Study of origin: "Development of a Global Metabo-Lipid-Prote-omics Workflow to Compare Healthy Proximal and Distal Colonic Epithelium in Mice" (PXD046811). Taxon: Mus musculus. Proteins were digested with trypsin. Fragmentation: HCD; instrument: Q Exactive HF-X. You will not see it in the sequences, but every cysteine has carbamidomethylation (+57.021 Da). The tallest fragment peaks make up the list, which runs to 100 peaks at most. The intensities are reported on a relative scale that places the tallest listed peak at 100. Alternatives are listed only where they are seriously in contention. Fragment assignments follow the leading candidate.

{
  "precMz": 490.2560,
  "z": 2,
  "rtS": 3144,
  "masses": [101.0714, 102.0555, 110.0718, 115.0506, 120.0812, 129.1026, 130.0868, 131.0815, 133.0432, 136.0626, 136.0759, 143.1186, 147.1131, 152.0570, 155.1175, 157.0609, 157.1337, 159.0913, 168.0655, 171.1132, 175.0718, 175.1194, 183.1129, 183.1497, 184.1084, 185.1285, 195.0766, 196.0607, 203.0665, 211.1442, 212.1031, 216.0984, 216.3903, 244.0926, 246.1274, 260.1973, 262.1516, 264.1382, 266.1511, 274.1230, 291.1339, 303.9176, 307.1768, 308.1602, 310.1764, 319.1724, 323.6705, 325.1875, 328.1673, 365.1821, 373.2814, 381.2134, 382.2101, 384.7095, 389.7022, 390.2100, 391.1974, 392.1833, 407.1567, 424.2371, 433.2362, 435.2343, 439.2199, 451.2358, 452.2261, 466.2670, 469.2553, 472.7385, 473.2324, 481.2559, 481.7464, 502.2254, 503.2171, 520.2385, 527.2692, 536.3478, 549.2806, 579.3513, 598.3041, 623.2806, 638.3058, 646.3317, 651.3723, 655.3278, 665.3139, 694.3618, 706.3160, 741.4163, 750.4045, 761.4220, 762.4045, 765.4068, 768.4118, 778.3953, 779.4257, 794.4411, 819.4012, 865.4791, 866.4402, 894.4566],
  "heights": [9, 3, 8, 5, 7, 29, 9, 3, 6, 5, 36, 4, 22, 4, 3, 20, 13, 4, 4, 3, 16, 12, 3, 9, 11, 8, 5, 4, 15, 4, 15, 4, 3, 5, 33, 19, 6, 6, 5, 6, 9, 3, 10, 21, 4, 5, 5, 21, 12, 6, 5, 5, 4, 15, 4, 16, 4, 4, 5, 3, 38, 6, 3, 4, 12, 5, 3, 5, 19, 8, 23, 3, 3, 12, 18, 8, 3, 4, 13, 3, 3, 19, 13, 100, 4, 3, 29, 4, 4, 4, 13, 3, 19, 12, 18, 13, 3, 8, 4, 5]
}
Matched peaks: 175.1194 y1+ +R; 319.1724 y3+ +SG; 390.2100 y4+ +A; 527.2692 y5+ +H; 264.1382 y5++; 598.3041 y6+ +A; 655.3278 y7+ +G; 328.1673 y7++; 768.4118 y8+ +I; 384.7095 y8++; 433.2362 y9++ +P; 212.1031 b2+ +NP; 325.1875 b3+ +I; 382.2101 b4+ +G; 638.3058 y7-NH3+; 750.4045 y8-H2O+; 195.0766 b2-NH3+; 307.1768 b3-H2O+; 308.1602 b3-NH3+; 365.1821 b4-NH3+; 435.2343 b5-H2O+; 184.1084 a2+; 481.2559 parent-H2O++; 481.7464 parent-NH3++; 143.1186 internal IG-CO; 171.1132 internal IG; 183.1497 internal PI-CO; 211.1442 internal PI; 216.0984 internal ASG; 110.0718 Imm-H
Rank 1: NPIGAHASGR - near certain, 99%
Modified residues: none | Formula: C40H66N16O13 | Protein's organism: Mus musculus | Measured neutral mass: 978.497 Da | Stretches of unproven order: S8-G9